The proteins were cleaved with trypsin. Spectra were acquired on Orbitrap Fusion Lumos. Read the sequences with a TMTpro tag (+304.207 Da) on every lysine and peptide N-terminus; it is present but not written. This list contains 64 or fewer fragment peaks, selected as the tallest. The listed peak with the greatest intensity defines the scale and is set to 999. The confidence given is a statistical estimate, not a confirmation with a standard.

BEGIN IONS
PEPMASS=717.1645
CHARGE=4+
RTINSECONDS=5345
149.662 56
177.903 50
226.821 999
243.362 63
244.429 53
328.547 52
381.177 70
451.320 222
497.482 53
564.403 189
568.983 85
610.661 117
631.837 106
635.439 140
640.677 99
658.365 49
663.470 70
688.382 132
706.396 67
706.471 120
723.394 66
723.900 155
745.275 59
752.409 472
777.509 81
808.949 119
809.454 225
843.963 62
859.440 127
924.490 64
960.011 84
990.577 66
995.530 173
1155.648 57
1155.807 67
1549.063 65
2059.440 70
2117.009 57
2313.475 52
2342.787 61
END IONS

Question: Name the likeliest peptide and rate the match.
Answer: RLMEEEGILAGISSGAAVAAALK
How sure: 0.99

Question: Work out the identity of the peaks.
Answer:
451.320  y1
564.403  y2
631.837  b8++
635.439  y3
688.382  b9++
706.471  y4
723.900  b10++
752.409  b11++
777.509  y5
808.949  b12++
809.454  b12++ isotope
843.963  b13-NH3++
924.490  b15++
960.011  b16++
995.530  b17++

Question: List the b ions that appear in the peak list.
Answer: b8, b9, b10, b11, b12, b15, b16 and b17.

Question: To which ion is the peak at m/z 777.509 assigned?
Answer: m/z 777.509 represents y5, namely the last 5 residues (AAALK), charge 1+.

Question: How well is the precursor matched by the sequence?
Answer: The error is -0.1 ppm relative to the theoretical m/z of 717.1645.

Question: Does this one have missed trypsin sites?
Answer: 1; cleavage was missed after R1.